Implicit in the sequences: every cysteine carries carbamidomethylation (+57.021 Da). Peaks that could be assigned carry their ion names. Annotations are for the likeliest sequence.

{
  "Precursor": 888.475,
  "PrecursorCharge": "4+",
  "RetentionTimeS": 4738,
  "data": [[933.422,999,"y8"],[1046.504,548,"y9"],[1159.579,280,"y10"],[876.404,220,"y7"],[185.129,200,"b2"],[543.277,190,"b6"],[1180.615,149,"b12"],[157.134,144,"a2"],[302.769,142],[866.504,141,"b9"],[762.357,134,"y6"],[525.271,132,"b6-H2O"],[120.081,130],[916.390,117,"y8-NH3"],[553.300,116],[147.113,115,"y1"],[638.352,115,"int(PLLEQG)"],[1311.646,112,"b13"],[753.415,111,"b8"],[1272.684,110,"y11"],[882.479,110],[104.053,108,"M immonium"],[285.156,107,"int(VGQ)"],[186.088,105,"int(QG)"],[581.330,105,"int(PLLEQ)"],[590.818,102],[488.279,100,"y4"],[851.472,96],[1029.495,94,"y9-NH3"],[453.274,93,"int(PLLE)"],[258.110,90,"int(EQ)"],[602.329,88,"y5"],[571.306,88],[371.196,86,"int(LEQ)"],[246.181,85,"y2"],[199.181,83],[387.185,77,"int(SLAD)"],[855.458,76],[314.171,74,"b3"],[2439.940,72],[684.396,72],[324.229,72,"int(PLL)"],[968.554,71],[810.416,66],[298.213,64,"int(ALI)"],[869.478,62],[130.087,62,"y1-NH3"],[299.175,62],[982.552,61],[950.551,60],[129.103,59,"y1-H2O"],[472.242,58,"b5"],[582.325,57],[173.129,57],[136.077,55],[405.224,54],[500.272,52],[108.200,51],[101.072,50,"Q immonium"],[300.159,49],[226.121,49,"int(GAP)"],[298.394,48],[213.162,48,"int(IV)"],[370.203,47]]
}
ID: LAETGAPLLEQGMIVGQLSLADALIIGNCNNQVK
Estimated confidence: very strong, 99%
Formula: C153H260N42O50S2
Bond coverage: 18 of 33
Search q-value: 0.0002
Residues whose order the peaks leave open: L1-A2, T4-G5, P7-L8, E10-G12, I14-A23, N31-Q32

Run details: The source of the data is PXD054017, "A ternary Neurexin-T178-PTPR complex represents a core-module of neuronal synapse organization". Species in the dataset: Mus musculus and Rattus norvegicus. The protease used was trypsin. Fragmentation was carried out by HCD.